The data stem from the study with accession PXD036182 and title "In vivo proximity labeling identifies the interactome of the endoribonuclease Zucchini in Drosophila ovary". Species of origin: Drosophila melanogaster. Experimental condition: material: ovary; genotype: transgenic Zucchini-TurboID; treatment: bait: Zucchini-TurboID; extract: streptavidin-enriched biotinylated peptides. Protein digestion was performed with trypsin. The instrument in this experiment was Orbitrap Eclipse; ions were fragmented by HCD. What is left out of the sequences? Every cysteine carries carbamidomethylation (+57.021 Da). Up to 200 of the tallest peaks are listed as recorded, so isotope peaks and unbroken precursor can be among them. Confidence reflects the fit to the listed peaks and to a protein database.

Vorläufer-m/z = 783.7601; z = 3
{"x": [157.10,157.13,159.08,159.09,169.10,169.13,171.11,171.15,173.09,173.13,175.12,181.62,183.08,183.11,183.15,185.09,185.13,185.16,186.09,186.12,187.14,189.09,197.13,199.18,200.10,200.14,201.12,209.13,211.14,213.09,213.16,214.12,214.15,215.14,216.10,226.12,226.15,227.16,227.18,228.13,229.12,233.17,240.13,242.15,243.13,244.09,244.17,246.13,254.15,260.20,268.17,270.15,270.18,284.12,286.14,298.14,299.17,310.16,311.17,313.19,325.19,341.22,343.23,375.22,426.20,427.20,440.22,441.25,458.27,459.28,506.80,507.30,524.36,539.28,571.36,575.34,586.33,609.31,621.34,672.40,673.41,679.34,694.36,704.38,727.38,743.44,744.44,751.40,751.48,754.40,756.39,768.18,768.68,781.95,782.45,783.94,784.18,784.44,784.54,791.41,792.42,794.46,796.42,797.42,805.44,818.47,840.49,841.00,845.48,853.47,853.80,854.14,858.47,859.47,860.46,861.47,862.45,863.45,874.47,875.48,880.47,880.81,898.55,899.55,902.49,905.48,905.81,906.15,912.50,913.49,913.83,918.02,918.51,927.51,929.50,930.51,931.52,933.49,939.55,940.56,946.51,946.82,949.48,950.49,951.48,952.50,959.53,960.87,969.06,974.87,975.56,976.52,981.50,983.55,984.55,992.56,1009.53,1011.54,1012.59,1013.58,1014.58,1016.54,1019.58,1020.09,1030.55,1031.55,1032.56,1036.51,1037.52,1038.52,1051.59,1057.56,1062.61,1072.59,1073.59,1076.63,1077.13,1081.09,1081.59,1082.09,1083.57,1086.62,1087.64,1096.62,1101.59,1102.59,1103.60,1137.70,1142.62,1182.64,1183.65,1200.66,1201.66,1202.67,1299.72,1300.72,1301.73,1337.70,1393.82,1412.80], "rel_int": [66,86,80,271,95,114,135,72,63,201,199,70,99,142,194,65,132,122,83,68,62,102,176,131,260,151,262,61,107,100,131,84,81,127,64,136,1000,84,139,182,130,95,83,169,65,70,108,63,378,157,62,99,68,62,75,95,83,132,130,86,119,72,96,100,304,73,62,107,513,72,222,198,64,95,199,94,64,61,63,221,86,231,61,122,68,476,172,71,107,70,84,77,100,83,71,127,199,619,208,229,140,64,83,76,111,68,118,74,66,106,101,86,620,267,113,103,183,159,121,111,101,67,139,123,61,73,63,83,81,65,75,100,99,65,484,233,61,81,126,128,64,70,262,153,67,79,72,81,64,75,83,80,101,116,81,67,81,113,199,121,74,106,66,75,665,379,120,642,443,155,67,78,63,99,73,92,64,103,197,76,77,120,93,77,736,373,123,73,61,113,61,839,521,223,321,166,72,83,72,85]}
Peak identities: 260.20: y2, 375.22: y3, 575.34: y5, 704.38: y6, 791.41: y7, 862.45: y8, 949.48: y9, 1036.51: y10, 1081.09: y20++, 189.09: b2, 286.14: b3, 939.55: b9, 1086.62: b10, 792.42: y7 isotope, 863.45: y8 isotope, 940.56: b9 isotope, 950.49: y9 isotope, 951.48: y9 2nd isotope, 1037.52: y10 isotope, 1038.52: y10 2nd isotope, 1081.59: y20++ isotope, 1082.09: y20++ 2nd isotope
Ranked matches:
1) STPLLRSLAFNISSASESLDLK - secure, 99%
Mods: none; Calculated monoisotopic mass: 2348.2587 Da; Precursor error: -0.1 ppm; Cleavages seen: 12 of 21; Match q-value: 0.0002; Taxon: Drosophila melanogaster; Precursor neutral mass: 2348.258 Da; Residues whose order the peaks leave open: S1-T2, L4-A9, N11-I12, S18-L19, L21-K22